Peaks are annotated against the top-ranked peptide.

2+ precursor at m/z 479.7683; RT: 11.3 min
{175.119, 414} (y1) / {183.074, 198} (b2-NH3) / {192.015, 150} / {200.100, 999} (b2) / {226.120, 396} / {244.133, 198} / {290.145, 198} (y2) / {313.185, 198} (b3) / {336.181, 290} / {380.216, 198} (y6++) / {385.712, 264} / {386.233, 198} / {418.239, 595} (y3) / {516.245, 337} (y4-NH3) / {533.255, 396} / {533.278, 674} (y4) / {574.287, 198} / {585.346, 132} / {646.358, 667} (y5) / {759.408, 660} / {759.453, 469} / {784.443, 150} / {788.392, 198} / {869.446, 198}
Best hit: AQLIDKDR, near certain
PTMs: none
Explained intensity: 53%

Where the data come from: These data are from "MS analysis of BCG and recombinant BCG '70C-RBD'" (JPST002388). Conditions of this sample: organism: Mycobacterium bovis BCG; medium: Sauton medium; extract: SDS-PAGE gel band, in-gel trypsin digest. Enzymatic digestion was performed using trypsin. Recorded on TripleTOF 5600.